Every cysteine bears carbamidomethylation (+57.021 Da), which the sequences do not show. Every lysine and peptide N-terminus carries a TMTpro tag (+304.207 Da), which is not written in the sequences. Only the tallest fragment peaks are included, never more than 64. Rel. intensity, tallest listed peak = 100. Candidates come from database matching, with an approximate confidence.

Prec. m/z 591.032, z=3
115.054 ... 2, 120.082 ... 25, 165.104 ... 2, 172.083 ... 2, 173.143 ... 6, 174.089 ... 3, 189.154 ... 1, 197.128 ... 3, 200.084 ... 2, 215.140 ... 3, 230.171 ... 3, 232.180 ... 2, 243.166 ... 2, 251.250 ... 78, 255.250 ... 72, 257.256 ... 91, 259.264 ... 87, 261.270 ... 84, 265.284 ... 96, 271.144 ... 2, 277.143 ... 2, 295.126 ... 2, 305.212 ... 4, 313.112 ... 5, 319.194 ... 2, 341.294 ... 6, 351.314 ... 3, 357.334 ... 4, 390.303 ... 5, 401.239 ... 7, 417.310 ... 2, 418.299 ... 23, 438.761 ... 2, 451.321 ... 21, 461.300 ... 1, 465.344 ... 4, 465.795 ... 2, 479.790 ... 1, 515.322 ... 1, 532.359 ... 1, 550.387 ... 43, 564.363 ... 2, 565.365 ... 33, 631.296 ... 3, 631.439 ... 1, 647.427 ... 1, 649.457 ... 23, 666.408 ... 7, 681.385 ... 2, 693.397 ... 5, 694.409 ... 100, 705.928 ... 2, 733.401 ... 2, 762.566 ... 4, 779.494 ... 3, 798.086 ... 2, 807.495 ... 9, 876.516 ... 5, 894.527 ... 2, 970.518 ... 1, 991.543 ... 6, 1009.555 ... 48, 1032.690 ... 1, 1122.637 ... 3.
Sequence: LFEISDIVVK
Assignment confidence: 0.99
Monoisotopic mass: 1770.0788 Da
Matched intensity: 36%
Bonds covered: 9 of 9
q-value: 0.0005
Protein: Phenylalanine--tRNA ligase beta subunit (Farsb, A0A9J7F7M2)
Protein positions: 474-483
Organism: Cricetulus griseus
Measured neutral mass: 1770.074 Da
Residues whose order the peaks leave open: none
Assignments:
115.054 ... 2 (unknown), 120.082 ... 25 (F immonium), 165.104 ... 2 (unknown), 172.083 ... 2 (unknown), 173.143 ... 6 (unknown), 174.089 ... 3 (unknown), 189.154 ... 1 (unknown), 197.128 ... 3 (unknown), 200.084 ... 2 (unknown), 215.140 ... 3 (unknown), 230.171 ... 3 (unknown), 232.180 ... 2 (unknown), 243.166 ... 2 (unknown), 251.250 ... 78 (unknown), 255.250 ... 72 (unknown), 257.256 ... 91 (unknown), 259.264 ... 87 (unknown), 261.270 ... 84 (unknown), 265.284 ... 96 (unknown), 271.144 ... 2 (unknown), 277.143 ... 2 (unknown), 295.126 ... 2 (unknown), 305.212 ... 4 (whole tag), 313.112 ... 5 (unknown), 319.194 ... 2 (unknown), 341.294 ... 6 (unknown), 351.314 ... 3 (unknown), 357.334 ... 4 (unknown), 390.303 ... 5 (a1), 401.239 ... 7 (unknown), 417.310 ... 2 (unknown), 418.299 ... 23 (b1), 438.761 ... 2 (unknown), 451.321 ... 21 (y1), 461.300 ... 1 (unknown), 465.344 ... 4 (unknown), 465.795 ... 2 (unknown), 479.790 ... 1 (unknown), 515.322 ... 1 (unknown), 532.359 ... 1 (unknown), 550.387 ... 43 (y2), 564.363 ... 2 (unknown), 565.365 ... 33 (b2), 631.296 ... 3 (unknown), 631.439 ... 1 (unknown), 647.427 ... 1 (unknown), 649.457 ... 23 (y3), 666.408 ... 7 (unknown), 681.385 ... 2 (unknown), 693.397 ... 5 (unknown), 694.409 ... 100 (b3), 705.928 ... 2 (unknown), 733.401 ... 2 (unknown), 762.566 ... 4 (unknown), 779.494 ... 3 (a4), 798.086 ... 2 (unknown), 807.495 ... 9 (b4), 876.516 ... 5 (b5-H2O), 894.527 ... 2 (b5), 970.518 ... 1 (unknown), 991.543 ... 6 (b6-H2O), 1009.555 ... 48 (b6), 1032.690 ... 1 (unknown), 1122.637 ... 3 (b7).

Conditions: Species: Cricetulus griseus. For digestion, trypsin was used. MS used: timsTOF Pro.